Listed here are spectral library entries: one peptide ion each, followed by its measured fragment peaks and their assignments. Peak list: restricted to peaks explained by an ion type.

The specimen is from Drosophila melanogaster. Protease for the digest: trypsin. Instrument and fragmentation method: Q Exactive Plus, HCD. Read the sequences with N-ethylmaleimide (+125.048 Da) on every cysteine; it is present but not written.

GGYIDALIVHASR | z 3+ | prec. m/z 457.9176
110.072 (rel. int. 6) (imm. H)
112.087 (rel. int. 2) (imm. R-NH3)
115.051 (rel. int. 4) (b2)
136.076 (rel. int. 100) (imm. Y)
157.134 (rel. int. 2) (int AL-CO)
159.077 (rel. int. 4) (int AS)
175.119 (rel. int. 8) (y1)
185.129 (rel. int. 3) (int AL)
185.165 (rel. int. 3) (int IV-CO)
187.071 (rel. int. 7) (int DA)
193.097 (rel. int. 4) (int GY-CO)
199.181 (rel. int. 3) (int LI-CO)
201.124 (rel. int. 2) (int ID-CO)
213.160 (rel. int. 2) (int IV)
221.093 (rel. int. 2) (int GY)
227.176 (rel. int. 3) (int LI)
229.118 (rel. int. 7) (int ID)
235.627 (rel. int. 6) (y4^2)
249.160 (rel. int. 12) (int YI-CO)
250.119 (rel. int. 2) (a3)
262.151 (rel. int. 2) (y2)
277.155 (rel. int. 2) (int YI)
278.114 (rel. int. 15) (b3)
285.161 (rel. int. 5) (y5^2)
298.212 (rel. int. 2) (int ALI)
300.155 (rel. int. 29) (int IDA)
308.172 (rel. int. 2) (int VHA)
333.188 (rel. int. 8) (y3)
341.704 (rel. int. 6) (y6^2)
392.182 (rel. int. 2) (int YID)
398.246 (rel. int. 9) (y7^2)
413.240 (rel. int. 10) (int IDAL)
433.764 (rel. int. 8) (y8^2)
470.247 (rel. int. 23) (y4)
491.278 (rel. int. 22) (y9^2)
547.820 (rel. int. 10) (y10^2)
569.316 (rel. int. 33) (y5)
682.400 (rel. int. 21) (y6)
795.483 (rel. int. 6) (y7)
866.523 (rel. int. 4) (y8)
981.546 (rel. int. 4) (y9)
Match probability: 99%

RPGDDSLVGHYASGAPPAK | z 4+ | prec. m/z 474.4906
136.076 (rel. int. 48) (imm. Y)
147.113 (rel. int. 41) (y1)
167.093 (rel. int. 10) (int GH-CO)
195.088 (rel. int. 26) (int GH)
201.123 (rel. int. 21) (y2-NH3)
206.631 (rel. int. 20) (y4^2)
254.161 (rel. int. 9) (b2)
294.156 (rel. int. 30) (b3-NH3)
315.203 (rel. int. 37) (y3)
358.150 (rel. int. 11) (int GHY)
412.256 (rel. int. 100) (y4)
426.208 (rel. int. 21) (b4)
499.758 (rel. int. 28) (y10^2)
517.755 (rel. int. 17) (b10^2)
528.267 (rel. int. 30) (y11^2)
540.314 (rel. int. 12) (y6)
541.236 (rel. int. 43) (b5)
577.801 (rel. int. 86) (y12^2)
599.286 (rel. int. 16) (b11^2)
600.275 (rel. int. 12) (a6)
610.258 (rel. int. 33) (b6-H2O)
627.346 (rel. int. 18) (y7)
628.269 (rel. int. 88) (b6)
634.343 (rel. int. 16) (y13^2)
634.804 (rel. int. 10) (b12^2)
697.827 (rel. int. 19) (b14-H2O^2)
698.384 (rel. int. 26) (y8)
706.833 (rel. int. 24) (b14^2)
713.358 (rel. int. 17) (a7)
741.353 (rel. int. 35) (b7)
861.448 (rel. int. 33) (y9)
897.444 (rel. int. 14) (b9)
Match probability: 99%